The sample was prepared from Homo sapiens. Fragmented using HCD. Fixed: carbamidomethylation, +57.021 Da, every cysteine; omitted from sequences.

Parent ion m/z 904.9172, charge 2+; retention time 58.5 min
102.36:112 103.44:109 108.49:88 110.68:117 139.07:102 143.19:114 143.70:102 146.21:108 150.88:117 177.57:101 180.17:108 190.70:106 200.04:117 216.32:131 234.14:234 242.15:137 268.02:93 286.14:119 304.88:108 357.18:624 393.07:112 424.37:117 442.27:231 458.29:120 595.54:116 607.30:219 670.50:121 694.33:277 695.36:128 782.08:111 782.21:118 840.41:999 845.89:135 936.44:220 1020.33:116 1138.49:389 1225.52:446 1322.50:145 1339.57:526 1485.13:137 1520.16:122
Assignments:
mz,ion
234.14,y2
607.30,y7
694.33,y8
936.44,y10
1138.49,y12
1225.52,y13
1339.57,y14
242.15,b3
357.18,b4
286.14,int(GLD)
Matches:
1. AGLDLNSSDNQSGGSTASK (99%)
Modified residues: none
Chemical formula: C70H117N23O33
Monoisotopic mass: 1807.8184 Da
Error: +0.8 ppm
Cleavages seen: 9 of 18
Protein match: ATP-dependent RNA helicase DDX3X (DDX3X, O00571)
Residues: 17-35
Observed mass: 1807.820 Da